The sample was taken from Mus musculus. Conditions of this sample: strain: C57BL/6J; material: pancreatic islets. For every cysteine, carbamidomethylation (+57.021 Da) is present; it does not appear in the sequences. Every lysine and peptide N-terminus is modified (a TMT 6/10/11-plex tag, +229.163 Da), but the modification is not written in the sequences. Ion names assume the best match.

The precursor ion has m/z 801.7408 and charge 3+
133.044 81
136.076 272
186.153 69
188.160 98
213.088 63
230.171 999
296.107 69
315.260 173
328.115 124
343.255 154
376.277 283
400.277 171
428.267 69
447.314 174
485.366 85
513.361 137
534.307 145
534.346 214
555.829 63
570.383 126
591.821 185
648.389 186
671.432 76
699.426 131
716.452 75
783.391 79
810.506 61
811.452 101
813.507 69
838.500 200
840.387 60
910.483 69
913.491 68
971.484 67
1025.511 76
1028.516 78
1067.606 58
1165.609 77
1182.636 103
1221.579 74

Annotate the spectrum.
mz,ion
376.28,y1 +K
447.31,y2 +A
534.35,y3 +S
648.39,y4 +N
811.45,y5 +Y
971.48,y6 +C
1221.58,y8 +SY
343.26,b1 +L
400.28,b2 +G
513.36,b3 +L
570.38,b4 +G
699.43,b5 +E
428.27,b6++ +R
1067.61,b8 +PN(+0.98)
534.31,b8++
1182.64,b9 +D
591.82,b9++
838.50,b6-NH3
1165.61,b9-NH3
315.26,a1
485.37,a3
671.43,a5
213.09,int(PN(+0.98))
328.12,int(PN(+0.98)D)
133.04,imm. C(cam)
136.08,imm. Y
230.17,whole tag

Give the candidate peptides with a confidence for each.
LGLGERPN(+0.98)DSYCYNSAK
Reliability: almost certain

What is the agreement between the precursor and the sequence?
The theoretical value, m/z 801.7387, yields a relative error of +2.6 ppm.

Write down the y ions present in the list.
y1, y2, y3, y4, y5, y6 and y8.

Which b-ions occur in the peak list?
b1, b2, b3, b4, b5, b6, b8 and b9.

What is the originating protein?
Mechanosensitive cation channel TMEM63A (Tmem63a, Q91YT8), residues 21 to 37.